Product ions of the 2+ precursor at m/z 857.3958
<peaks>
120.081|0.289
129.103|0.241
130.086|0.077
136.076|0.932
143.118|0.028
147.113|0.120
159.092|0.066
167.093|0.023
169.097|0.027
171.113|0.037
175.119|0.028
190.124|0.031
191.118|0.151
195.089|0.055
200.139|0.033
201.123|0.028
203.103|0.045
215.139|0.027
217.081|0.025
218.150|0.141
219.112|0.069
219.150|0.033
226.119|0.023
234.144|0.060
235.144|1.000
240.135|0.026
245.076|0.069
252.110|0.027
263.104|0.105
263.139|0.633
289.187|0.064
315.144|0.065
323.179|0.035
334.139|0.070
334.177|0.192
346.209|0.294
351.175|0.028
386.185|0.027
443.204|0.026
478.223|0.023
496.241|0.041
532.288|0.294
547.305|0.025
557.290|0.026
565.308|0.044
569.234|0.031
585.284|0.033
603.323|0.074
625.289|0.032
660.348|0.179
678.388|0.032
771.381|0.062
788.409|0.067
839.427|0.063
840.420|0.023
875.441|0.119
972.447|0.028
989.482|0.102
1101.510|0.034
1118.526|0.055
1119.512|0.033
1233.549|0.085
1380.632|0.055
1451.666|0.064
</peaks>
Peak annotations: 147.113 = y1 +K, 218.150 = y2 +A, 289.187 = y3 +A, 346.209 = y4 +G, 532.288 = y5 +W, 603.323 = y6 +A, 660.348 = y7 +G, 788.409 = y8 +Q, 875.441 = y9 +S, 989.482 = y10 +N, 1118.526 = y11 +E, 1233.549 = y12 +D, 1380.632 = y13 +F, 1451.666 = y14 +A, 263.139 = b2 +YV, 334.177 = b3 +A, 129.103 = y1-H2O, 130.086 = y1-NH3, 200.139 = y2-H2O, 201.123 = y2-NH3, 771.381 = y8-NH3, 972.447 = y10-NH3, 1101.510 = y11-NH3, 235.144 = a2, 143.118 = internal VA-CO, 171.113 = internal VA, 191.118 = internal AF-CO, 217.081 = internal DE-CO, 219.112 = internal AF, 245.076 = internal DE, 263.104 = internal FD, 315.144 = internal GAW, 334.139 = internal AFD, 386.185 = internal AWGA, 443.204 = internal QGAW, 120.081 = Imm-F, 136.076 = Imm-Y, 159.092 = Imm-W
Likeliest peptide: YVAFDENSQGAWGAAK, very high, 99%
Mods: none; Monoisotopic mass: 1712.7794 Da; Error: -1.4 ppm; Cleavages seen: 14 of 15; Source protein: Allergen Asp f 4 (AFUA_2G03830, O60024); Position in protein: 205-220; Order taken from the database: Y1-V2

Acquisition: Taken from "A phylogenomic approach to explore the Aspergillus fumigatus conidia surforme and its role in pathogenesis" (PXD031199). Experimental condition: material: conidial surface peptides (trypsin shaving); medium: potato dextrose agar. The protease used was trypsin. The mass spectrometer was Q Exactive HF.